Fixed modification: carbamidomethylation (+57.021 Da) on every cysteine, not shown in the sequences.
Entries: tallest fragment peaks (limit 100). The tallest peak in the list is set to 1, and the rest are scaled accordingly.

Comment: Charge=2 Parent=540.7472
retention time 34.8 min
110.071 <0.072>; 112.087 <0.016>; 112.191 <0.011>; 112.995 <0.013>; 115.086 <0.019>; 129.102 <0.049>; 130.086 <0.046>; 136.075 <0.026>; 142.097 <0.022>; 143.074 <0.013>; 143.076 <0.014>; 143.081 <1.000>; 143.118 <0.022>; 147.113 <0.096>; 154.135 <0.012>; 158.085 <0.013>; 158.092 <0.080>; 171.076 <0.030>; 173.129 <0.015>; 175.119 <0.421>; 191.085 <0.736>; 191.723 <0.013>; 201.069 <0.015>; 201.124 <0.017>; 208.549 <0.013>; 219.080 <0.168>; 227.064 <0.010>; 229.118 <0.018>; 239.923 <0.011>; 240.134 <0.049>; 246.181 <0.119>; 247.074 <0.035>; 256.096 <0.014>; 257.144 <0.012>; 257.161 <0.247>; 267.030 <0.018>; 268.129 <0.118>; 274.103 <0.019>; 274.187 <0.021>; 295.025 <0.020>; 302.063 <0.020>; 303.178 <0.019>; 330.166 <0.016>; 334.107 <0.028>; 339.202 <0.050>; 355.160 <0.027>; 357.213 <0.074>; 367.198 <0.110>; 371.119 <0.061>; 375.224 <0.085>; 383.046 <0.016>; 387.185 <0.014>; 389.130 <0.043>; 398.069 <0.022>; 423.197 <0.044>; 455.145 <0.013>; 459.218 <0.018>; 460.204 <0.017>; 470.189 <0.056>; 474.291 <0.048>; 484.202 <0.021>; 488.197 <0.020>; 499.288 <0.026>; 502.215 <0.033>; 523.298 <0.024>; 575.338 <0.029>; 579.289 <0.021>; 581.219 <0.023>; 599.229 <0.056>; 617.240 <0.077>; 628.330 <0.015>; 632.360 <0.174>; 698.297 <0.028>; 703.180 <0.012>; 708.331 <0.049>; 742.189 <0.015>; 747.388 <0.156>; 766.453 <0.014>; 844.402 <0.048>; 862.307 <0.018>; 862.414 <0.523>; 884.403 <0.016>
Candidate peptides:
1. SMDDGTVEVK - very high
Modifications: none
Molecular formula: C43H73N11O19S
Calculated mass: 1079.4805 Da
Mass error: -0.6 ppm
Order not shown by the fragments: S1-M2
Peak annotations: 147.113: y1+, 246.181: y2+, 375.224: y3+, 474.291: y4+, 575.338: y5+, 632.360: y6+, 747.388: y7+, 862.414: y8+, 219.080: b2+, 334.107: b3+, 129.102: y1-H2O+, 130.086: y1-NH3+, 357.213: y3-H2O+, 844.402: y8-H2O+, 423.197: y8-NH3++, 201.069: b2-H2O+, 191.085: a2+, 173.129: internal TV-CO, 201.124: internal TV, 229.118: internal VE, 247.074: internal MD, 274.103: internal DGT, 330.166: internal TVE, 387.185: internal GTVE, 389.130: internal DDGT

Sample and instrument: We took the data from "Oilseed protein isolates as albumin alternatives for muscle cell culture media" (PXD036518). Recorded for this sample: organism: Brassica napus; material: rapeseed protein isolate; extract: alkaline extraction, acid precipitation, soluble at pH 7.2, ultrafiltration 3 kDa. The digest was prepared with trypsin. MS instrument: Orbitrap Exploris 480 | fragmentation: HCD.